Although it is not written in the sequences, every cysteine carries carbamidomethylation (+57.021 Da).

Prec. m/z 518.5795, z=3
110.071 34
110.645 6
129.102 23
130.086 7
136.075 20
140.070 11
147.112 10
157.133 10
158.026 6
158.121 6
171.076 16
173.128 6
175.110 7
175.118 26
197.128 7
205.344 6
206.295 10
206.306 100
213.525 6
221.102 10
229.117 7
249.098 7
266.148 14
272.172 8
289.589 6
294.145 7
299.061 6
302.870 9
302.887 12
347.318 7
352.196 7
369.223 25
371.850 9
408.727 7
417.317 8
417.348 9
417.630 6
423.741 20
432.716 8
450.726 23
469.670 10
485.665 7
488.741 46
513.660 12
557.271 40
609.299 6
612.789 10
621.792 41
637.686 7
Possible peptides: {"(pyro)-QTVEHCQYRPPR": "confident, 99%"}
Modified residues: cyclisation to pyroglutamate on the N-terminus; Elemental formula: C66H100N22O20S; Error: -2.5 ppm; Source protein: E3 ubiquitin-protein ligase UBR5 (Ubr5, Q80TP3); Protein positions: 1280-1291; Species: Mus musculus; Order not fixed by the main ion series: Q1-V3, Q7-R9
Identified fragments: [(488.741, "y7^2"), (621.792, "y9^2"), (557.271, "y8^2"), (110.071, "immonium H"), (175.118, "y1"), (369.223, "y3"), (136.075, "immonium Y"), (612.789, "y9-H2O^2"), (272.172, "y2"), (408.727, "y6^2"), (352.196, "y3-NH3"), (294.145, "b3-H2O")]

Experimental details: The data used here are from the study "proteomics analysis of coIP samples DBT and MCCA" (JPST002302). Material from Mus musculus was analysed. Sample conditions: treatment: anti-DBT antibody pull-down. Enzymatic digestion was performed using trypsin. Instrument: Q Exactive (fragmentation by HCD).